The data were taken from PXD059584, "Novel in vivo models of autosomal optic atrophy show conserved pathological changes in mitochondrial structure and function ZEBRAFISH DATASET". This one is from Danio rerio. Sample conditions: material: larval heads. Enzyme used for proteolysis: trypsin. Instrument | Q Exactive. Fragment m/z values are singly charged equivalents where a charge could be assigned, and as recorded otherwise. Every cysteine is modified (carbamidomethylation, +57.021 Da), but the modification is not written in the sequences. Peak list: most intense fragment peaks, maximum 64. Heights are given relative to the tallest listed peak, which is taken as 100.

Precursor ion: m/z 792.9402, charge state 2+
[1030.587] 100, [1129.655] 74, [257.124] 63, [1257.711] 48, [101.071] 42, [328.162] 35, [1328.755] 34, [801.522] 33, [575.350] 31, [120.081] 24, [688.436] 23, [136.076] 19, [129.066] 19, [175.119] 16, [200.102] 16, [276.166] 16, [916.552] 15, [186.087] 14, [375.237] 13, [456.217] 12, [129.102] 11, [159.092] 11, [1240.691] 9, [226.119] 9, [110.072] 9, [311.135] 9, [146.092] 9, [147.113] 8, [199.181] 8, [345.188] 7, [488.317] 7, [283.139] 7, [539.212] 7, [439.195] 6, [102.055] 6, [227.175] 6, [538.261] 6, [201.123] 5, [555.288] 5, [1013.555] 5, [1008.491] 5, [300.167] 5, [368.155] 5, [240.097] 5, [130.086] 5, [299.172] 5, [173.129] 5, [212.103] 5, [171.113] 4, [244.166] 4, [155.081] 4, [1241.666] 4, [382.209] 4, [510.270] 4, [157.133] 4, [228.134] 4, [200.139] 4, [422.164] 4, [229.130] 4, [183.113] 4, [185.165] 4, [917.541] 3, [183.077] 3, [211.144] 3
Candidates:
  AGQAQVNDLLSLVTR (prob. 0.99)
Molecular formula: C67H117N21O23 | Theoretical neutral mass: 1583.8631 Da | Precursor mass error: +1.7 ppm | Explained intensity: 78% | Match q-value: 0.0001 | Protein match: Envoplakin (evplb, A0AC58J0P1) | Position in protein: 12-26 | Observed mass: 1583.866 Da
Explained peaks:
- a2, 101.07
- b2, 129.07
- internal-LS-CO, 173.13
- y1, 175.12
- internal-LS-H2O, 183.11
- internal-GQ, 186.09
- internal-LL-CO, 199.18
- internal-QA, 200.10
- internal-QV-CO, 200.14
- internal-LS, 201.12
- internal-LL, 227.18
- internal-QV, 228.13
- a3, 229.13
- b3-NH3, 240.10
- b3, 257.12
- y2, 276.17
- internal-AQV, 299.17
- a4, 300.17
- b4-NH3, 311.14
- b4, 328.16
- y3, 375.24
- b5-NH3, 439.20
- b5, 456.22
- y4, 488.32
- b6-NH3, 538.26
- b6, 555.29
- y5, 575.35
- y6, 688.44
- y7, 801.52
- y8, 916.55
- y9-NH3, 1013.56
- y9, 1030.59
- y10, 1129.66
- y11-NH3, 1240.69
- y11, 1257.71
- y12, 1328.76